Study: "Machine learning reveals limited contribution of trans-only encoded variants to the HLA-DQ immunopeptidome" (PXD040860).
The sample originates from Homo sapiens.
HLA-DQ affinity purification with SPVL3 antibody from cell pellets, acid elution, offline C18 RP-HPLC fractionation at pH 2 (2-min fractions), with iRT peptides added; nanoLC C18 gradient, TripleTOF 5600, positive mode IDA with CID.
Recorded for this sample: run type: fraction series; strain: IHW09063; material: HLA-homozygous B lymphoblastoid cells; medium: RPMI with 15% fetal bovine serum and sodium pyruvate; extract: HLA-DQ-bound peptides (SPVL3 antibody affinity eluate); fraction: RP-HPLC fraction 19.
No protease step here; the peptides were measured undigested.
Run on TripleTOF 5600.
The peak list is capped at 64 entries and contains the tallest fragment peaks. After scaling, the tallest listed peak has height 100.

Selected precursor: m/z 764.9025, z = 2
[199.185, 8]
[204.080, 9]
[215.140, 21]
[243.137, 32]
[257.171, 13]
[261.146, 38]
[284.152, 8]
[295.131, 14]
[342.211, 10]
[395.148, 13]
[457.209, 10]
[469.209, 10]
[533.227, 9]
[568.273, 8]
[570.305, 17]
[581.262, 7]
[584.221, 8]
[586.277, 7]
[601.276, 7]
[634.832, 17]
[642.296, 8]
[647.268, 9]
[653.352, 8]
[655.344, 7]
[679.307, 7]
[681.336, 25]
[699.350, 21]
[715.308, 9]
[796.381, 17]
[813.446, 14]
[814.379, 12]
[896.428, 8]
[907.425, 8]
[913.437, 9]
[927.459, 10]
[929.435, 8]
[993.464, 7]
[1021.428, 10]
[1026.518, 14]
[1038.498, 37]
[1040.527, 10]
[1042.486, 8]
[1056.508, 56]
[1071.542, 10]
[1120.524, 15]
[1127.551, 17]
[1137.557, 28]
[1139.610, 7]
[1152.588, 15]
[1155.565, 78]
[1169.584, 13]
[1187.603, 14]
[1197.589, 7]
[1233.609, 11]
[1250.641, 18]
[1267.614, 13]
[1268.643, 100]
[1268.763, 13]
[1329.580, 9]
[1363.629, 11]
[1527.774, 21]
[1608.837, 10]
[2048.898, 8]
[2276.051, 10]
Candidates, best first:
  EIVNNENKDVLIE (confidence 0.99)
Mods: none; Precursor mass error: +8.1 ppm; Share of listed intensity explained: 56%; Cleavages seen: 7 of 12; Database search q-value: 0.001; Measured neutral mass: 1527.790 Da; Residues the ladder does not order: E1-I2, N7-D9, I12-E13
Peak assignments:
1268.643 → b11
1155.565 → b10
1056.508 → b9
261.146 → y2
1038.498 → b9-H2O
243.137 → b2
1137.557 → b10-H2O
681.336 → b6-H2O
215.140 → a2
699.350 → b6
1250.641 → b11-H2O
796.381 → b7-NH3
570.305 → b5
634.832 → b11 2+
813.446 → y7-NH3
1187.603 → y10
1169.584 → y10-H2O
342.211 → b3
457.209 → internal-VNNE